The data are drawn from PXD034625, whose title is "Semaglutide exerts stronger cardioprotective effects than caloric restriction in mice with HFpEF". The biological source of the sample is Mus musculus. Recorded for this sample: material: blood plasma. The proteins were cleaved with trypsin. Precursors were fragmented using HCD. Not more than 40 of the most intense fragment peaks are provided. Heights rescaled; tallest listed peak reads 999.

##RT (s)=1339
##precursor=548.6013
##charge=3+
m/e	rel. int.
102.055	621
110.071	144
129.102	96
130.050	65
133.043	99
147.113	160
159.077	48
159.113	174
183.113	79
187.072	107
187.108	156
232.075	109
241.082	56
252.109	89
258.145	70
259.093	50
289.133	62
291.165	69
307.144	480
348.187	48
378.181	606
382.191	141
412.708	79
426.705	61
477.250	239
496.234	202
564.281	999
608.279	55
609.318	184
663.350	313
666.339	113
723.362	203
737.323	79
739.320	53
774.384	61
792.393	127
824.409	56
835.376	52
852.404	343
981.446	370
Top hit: LMHNLGGEEVSVAC[+57.0215]K - very strong
Formula: C68H114N20O23S2
Calculated mass: 1642.7807 Da
Precursor error: +0.8 ppm
Intensity explained: 93%
Cleavages seen: 12 of 14
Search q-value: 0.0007
Protein match: Alpha-2-HS-glycoprotein (Ahsg, P29699)
Order not fixed by the main ion series: L1-H3
Fragment annotation: 147.113: y1, 307.144: y2, 378.181: y3, 477.250: y4, 564.281: y5, 663.350: y6, 792.393: y7, 382.191: b3, 496.234: b4, 609.318: b5, 666.339: b6, 723.362: b7, 852.404: b8, 426.705: b8++, 981.446: b9, 129.102: y1-H2O, 289.133: y2-H2O, 774.384: y7-H2O, 835.376: b8-NH3, 824.409: a8, 159.077: int GE-CO, 159.113: int VS-CO, 187.072: int GE, 187.108: int VS, 232.075: int AC[+57.0215], 241.082: int EE-H2O, 252.109: int HN, 258.145: int SVA, 259.093: int EE, 102.055: imm. E, 110.071: imm. H, 133.043: imm. C(cam)